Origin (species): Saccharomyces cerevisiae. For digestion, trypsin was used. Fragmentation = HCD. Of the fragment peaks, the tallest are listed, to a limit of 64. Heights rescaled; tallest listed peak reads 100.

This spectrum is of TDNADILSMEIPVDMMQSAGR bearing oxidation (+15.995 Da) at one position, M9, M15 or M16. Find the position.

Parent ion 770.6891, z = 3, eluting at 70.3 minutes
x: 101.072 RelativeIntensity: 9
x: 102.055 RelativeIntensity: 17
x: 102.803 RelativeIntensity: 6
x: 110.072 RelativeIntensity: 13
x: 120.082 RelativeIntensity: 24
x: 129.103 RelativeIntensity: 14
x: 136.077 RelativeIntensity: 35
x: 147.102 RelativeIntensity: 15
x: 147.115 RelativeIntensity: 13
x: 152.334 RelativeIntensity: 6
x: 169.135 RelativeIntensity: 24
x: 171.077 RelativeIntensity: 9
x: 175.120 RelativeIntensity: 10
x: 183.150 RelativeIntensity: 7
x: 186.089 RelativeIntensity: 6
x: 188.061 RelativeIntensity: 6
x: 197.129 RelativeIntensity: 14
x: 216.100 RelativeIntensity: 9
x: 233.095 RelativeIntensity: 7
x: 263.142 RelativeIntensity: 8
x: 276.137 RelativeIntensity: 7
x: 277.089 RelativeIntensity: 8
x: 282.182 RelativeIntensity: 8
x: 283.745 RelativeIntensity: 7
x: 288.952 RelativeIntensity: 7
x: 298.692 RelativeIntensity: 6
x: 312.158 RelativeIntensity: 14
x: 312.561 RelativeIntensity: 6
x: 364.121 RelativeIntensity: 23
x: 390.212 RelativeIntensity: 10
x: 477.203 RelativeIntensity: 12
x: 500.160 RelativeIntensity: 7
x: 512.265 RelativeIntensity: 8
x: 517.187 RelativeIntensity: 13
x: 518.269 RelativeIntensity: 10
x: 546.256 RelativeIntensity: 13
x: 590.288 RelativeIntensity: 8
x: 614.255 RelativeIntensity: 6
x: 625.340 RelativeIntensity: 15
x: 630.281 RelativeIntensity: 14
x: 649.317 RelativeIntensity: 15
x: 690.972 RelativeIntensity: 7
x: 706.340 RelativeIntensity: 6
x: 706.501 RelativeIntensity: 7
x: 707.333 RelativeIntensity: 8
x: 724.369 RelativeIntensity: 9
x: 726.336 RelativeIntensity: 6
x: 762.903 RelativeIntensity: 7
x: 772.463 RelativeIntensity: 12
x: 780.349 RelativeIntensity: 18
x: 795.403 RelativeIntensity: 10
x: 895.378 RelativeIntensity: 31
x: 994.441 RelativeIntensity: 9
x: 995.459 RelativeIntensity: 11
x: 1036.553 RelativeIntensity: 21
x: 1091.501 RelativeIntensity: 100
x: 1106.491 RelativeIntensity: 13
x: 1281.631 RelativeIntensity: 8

A modification at M9 accounts for y7+ at 780.349, y8+ at 895.378 and y10+ at 1091.501, whereas one at M15 does not. Ion evidence (y7+ at 780.349, y8+ at 895.378 and y10+ at 1091.501) fits M9, not M16. Result: site M9, TDNADILSM(+15.99)EIPVDMMQSAGR.

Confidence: 99%
Interpreted peaks: y1+ (175.120), y4+ (390.212), y5+ (518.269), y6+ (649.317), y7+ (780.349), y8+ (895.378), y9+ (994.441), y10+ (1091.501), y10++ (546.256), b5+ (517.187), b6+ (630.281), b5-NH3+ (500.160), b7-NH3+ (726.336), int SAG (216.100), int PVD (312.158), int SM(+15.99)E (364.121), int LSM(+15.99)E (477.203), immonium Q (101.072), immonium E (102.055)